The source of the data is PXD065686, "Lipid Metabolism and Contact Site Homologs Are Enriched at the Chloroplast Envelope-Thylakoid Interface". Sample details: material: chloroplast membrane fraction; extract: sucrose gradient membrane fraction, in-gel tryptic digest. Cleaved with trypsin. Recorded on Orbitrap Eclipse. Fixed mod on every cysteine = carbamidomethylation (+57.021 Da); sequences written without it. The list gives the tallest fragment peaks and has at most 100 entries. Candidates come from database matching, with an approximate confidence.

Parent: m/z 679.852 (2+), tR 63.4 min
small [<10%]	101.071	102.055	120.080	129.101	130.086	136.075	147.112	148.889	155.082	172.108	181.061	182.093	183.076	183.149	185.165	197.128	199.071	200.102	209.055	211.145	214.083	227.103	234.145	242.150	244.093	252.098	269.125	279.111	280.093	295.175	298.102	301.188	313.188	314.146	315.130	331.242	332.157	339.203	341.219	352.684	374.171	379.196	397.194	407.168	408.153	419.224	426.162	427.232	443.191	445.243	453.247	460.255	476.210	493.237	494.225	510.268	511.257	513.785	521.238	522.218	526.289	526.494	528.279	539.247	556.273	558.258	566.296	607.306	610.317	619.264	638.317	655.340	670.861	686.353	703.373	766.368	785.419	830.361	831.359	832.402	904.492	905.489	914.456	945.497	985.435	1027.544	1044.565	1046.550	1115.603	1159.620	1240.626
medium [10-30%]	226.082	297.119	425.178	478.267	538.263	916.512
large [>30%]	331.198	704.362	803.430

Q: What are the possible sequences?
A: {"ENAQLVPEFPSK": "99%"}

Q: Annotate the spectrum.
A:
mz,ion
704.362,y6
331.198,y3
803.430,y7
478.267,y4
916.512,y8
425.178,b4-H2O
297.119,b3-H2O
538.263,b5-H2O
226.082,b2-H2O
313.188,y3-H2O
244.093,b2
314.146,internal NAQ
374.171,internal PEF
200.102,internal AQ
1115.603,y10
556.273,b5
1027.544,y9-NH3
315.130,b3
443.191,b4
120.080,immonium F
227.103,internal PE
426.162,b4-NH3
686.353,y6-H2O
1044.565,y9
234.145,y2
539.247,b5-NH3
638.317,b6-NH3
129.101,y1-H2O
352.684,y6^2+
147.112,y1
242.150,internal QL
513.785,y9-H2O^2+
655.340,b6
607.306,y5
332.157,internal FPS
427.232,internal NAQL
558.258,internal PEFPS
528.279,a5
785.419,y7-H2O
197.128,internal VP
460.255,y4-H2O
172.108,internal AQ-CO
101.071,immonium Q
298.102,b3-NH3
130.086,y1-NH3
341.219,internal QLV
102.055,a1
Probably mixed in: RSGGM[Oxidation]GGPGGPGFPLQFGQSK, charge 3, m/z 679.00; its peaks: y4 419.224, y5 566.296, b7 619.264, b10 830.361, y8 904.492